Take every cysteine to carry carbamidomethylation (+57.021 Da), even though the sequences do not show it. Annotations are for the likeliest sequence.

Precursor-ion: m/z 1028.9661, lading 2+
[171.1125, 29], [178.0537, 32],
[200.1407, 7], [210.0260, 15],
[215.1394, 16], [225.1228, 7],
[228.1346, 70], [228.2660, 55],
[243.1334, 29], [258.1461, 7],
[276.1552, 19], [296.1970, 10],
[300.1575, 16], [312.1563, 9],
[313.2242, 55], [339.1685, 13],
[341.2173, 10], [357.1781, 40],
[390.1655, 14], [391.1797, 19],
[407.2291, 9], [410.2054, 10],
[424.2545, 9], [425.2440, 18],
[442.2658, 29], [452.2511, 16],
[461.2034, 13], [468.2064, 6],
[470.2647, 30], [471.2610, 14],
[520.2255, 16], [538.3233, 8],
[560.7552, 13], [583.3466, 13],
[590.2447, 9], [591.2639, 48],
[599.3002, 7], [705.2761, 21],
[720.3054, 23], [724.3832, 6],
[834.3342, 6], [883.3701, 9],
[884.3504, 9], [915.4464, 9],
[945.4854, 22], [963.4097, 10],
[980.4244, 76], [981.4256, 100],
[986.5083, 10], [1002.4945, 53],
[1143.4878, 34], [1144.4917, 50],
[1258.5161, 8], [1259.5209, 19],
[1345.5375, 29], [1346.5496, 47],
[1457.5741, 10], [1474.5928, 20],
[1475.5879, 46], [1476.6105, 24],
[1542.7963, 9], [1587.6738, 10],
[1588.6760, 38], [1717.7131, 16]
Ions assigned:
ion	m/z
b2	171.1125
a3	200.1407
b3	228.1346
y2-18	258.1461
y2	276.1552
internal GLE	300.1575
a4	313.2242
b4	341.2173
internal GGLE	357.1781
internal PYE	390.1655
y3	391.1797
a5	442.2658
b5-18	452.2511
internal PYEA	461.2034
b5	470.2647
y4	520.2255
b6	583.3466
internal PYEAE	590.2447
y5	591.2639
internal PYEAED	705.2761
y6	720.3054
y7	883.3701
y8	980.4244
y9	1143.4878
y10	1258.5161
y11	1345.5375
y11 M+1	1346.5496
y12-17	1457.5741
y12	1474.5928
y13	1587.6738
Best candidate: LGGLELESDYPYEAEDEK (0.99)
Modifications: none
Elemental formula: C90H133N19O36
Calculated monoisotopic mass: 2055.9161 Da
Precursor mass error: +0.8 ppm
Intensity explained: 51%
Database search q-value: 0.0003
Neutral mass: 2055.918 Da
Order not fixed by the main ion series: L1-G2, E17-K18

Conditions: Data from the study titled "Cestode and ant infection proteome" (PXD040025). Origin (species): Temnothorax nylanderi. Haemolymph in ammonium bicarbonate, reduced (DTT), alkylated (iodoacetamide), LysC/trypsin digested, C18 StageTip; nanoLC 50 cm C18, 90 min gradient, Orbitrap Exploris 480 Top20 DDA with HCD. Digested with trypsin. Fragmented using HCD.